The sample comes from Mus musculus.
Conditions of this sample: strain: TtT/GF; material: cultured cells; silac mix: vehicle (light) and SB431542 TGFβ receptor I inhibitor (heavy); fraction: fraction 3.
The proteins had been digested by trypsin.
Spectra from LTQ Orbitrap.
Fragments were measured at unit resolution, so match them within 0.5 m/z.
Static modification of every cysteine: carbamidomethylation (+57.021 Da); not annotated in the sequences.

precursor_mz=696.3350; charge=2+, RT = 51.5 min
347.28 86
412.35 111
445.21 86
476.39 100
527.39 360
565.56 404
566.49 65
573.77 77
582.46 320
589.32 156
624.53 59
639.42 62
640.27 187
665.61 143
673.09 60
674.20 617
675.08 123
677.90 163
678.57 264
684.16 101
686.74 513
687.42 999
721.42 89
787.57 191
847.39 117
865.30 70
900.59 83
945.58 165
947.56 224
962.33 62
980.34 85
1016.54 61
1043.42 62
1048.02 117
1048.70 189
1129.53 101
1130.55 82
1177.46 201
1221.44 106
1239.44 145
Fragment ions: 412.35 is y3 +CVK[Label:13C(6)]; 527.39 is y4 +D; 787.57 is y6 +FL; 947.56 is y7 +C; 1048.70 is y8 +T; 1177.46 is y9 +E; 589.32 is y9^2+; 445.21 is b4; 865.30 is b7 +CFL; 980.34 is b8 +D; 1239.44 is b10 +CV; 847.39 is b7-18; 962.33 is b8-18; 640.27 is y5 or y10^2+; 687.42 is parent-18^2+
Candidate peptides:
1. LTETCFLDCVK[Label:13C(6)] | 99%
Explained intensity: 44%; Bond coverage: 7 of 10; Order not fixed by the main ion series: L1-T2, F6-L7, C9-V10